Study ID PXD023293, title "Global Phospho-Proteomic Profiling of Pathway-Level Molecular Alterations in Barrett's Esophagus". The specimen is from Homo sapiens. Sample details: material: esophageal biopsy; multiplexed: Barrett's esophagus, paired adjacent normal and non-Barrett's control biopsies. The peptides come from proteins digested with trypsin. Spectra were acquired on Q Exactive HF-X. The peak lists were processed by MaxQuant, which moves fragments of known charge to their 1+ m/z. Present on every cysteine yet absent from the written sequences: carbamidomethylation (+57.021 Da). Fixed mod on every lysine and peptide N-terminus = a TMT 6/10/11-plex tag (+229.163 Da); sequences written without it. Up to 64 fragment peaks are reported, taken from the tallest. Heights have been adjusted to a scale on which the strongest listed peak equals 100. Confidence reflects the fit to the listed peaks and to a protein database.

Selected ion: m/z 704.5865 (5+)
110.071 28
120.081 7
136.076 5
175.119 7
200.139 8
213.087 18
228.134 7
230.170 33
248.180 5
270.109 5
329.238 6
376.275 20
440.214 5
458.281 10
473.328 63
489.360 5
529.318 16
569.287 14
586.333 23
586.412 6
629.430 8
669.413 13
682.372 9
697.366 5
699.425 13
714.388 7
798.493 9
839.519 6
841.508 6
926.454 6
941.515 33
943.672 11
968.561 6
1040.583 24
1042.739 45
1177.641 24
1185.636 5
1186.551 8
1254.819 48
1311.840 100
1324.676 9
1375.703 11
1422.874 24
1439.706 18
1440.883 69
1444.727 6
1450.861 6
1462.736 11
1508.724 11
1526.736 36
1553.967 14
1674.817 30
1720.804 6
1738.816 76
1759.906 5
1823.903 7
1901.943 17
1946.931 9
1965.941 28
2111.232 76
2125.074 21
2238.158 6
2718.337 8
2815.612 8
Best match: VEAPSLDVHM(ox)DSPDINIEGPDVKIPK, probability 99%
Modifications: oxidation on M10 | Elemental formula: C147[13C]12H259N34[15N]3O49S | Error: +0.4 ppm | Cleavages seen: 20 of 25 | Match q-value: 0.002 | Organism: Homo sapiens | Neutral mass: 3517.896 Da
Fragment assignments: {"110.07": "immonium H", "200.14": "IN-CO internal", "213.09": "PD internal", "228.13": "IN internal", "230.17": "whole tag", "270.11": "GPD internal", "329.24": "b1", "376.28": "y1", "440.21": "PDIN internal", "458.28": "b2", "473.33": "y2", "529.32": "b3", "586.41": "y3", "669.41": "PDVK internal", "926.45": "b15(2+)", "941.52": "b7", "943.67": "y4", "1040.58": "b8", "1042.74": "y5", "1177.64": "b9", "1254.82": "y7", "1311.84": "y8", "1324.68": "b10", "1375.70": "b11-CH4SO", "1422.87": "y9-H2O", "1439.71": "b11", "1440.88": "y9", "1462.74": "b12-CH4SO", "1508.72": "b12-H2O", "1526.74": "b12", "1553.97": "y10", "1674.82": "b14-CH4SO", "1720.80": "b14-H2O", "1738.82": "b14", "1901.94": "b16-CH4SO", "1965.94": "b16"}